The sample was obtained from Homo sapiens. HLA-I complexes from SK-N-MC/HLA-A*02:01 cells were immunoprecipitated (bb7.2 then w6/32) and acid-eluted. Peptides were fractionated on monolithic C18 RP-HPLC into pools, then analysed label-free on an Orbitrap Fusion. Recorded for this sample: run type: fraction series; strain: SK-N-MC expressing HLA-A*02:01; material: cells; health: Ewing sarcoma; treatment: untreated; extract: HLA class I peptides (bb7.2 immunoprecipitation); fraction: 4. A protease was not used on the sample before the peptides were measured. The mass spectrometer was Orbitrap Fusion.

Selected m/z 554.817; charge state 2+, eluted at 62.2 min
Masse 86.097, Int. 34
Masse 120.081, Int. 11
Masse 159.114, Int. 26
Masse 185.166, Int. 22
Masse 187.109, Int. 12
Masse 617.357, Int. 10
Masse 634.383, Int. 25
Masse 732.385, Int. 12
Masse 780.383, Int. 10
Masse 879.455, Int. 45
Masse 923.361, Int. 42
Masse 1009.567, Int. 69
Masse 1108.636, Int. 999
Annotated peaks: 634.383 y5, 1009.567 y8 +IFD, 617.357 y5-17, 732.385 y6-17, 879.455 y7-17, 185.166 a2, 86.097 immonium L/I, 120.081 immonium F
Sequence: VIFDRFRGV
P(correct): 90%
Mods: none; Formula: C52H81N15O12; Theoretical neutral mass: 1107.6189 Da; Explained intensity: 17%; Bonds covered: 2 of 8; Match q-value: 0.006; Protein match: Prohibitin 1 (PHB1, P35232); Measured neutral mass: 1107.619 Da